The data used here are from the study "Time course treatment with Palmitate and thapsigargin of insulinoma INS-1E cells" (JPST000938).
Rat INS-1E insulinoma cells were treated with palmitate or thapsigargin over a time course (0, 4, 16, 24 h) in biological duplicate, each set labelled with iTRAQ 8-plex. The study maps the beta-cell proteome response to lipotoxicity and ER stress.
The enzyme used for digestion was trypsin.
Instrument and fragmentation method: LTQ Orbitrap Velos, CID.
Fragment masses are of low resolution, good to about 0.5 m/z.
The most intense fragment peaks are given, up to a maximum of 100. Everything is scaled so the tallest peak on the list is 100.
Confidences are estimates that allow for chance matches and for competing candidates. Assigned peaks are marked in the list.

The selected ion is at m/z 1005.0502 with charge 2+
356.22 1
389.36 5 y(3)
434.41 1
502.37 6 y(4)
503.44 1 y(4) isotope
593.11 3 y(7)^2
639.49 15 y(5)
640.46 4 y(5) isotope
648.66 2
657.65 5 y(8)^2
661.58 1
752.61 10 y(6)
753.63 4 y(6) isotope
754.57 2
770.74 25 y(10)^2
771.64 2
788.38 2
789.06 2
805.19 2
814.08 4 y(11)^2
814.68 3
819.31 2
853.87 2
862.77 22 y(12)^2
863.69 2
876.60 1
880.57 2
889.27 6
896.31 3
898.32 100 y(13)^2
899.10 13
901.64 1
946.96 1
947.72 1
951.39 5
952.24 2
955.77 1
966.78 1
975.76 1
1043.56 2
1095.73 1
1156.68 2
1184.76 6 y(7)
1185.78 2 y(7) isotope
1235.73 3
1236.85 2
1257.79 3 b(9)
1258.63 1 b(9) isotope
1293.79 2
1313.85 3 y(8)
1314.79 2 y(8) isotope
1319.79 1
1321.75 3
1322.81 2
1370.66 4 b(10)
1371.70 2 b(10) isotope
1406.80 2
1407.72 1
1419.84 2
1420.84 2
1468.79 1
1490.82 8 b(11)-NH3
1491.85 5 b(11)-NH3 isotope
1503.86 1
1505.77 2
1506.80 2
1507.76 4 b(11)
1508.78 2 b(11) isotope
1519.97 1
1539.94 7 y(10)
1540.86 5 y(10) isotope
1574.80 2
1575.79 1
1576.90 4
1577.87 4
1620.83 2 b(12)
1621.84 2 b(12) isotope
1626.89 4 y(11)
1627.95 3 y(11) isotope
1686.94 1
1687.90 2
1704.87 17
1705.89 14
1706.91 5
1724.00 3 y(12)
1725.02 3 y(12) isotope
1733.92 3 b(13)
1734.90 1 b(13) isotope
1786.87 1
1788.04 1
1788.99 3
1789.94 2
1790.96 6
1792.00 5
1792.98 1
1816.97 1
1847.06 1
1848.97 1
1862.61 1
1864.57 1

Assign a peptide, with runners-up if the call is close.
(+42.01)-GDAPSPEEK(+304.21)LHLITR
Assignment confidence: very strong, 99%

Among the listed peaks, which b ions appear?
b9, b10, b11, b12 and b13.

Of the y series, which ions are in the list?
y3, y4, y5, y6, y7, y8, y10, y11, y12 and y13.

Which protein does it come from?
Tyrosine--tRNA ligase, cytoplasmic (Yars1, Q4KM49, Rattus norvegicus), residues 2 to 16.